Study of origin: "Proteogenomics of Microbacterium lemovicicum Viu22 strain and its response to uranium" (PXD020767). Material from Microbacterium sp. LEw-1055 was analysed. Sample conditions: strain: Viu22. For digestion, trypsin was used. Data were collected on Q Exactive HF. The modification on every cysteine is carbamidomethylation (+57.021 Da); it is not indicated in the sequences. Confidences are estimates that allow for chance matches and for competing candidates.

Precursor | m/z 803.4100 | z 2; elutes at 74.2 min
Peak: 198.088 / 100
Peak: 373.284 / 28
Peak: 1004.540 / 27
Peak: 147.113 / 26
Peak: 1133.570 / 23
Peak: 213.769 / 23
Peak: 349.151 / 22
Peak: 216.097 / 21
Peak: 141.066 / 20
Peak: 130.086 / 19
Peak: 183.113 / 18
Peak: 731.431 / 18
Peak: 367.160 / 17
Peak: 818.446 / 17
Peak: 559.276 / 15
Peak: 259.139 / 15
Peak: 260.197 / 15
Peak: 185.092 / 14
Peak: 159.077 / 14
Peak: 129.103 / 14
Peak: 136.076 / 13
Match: GTGASVEWSGDSVLIK [confident]
Modified residues: none
Formula: C70H112N18O25
Backbone bonds with an ion: 8 of 15
Measured neutral mass: 1604.805 Da
Ion assignments: 147.113 = y1, 260.197 = y2, 373.284 = y3, 731.431 = y7, 1004.540 = y9, 1133.570 = y10, 159.077 = b2, 216.097 = b3, 129.103 = y1-H2O, 130.086 = y1-NH3, 141.066 = b2-H2O, 198.088 = b3-H2O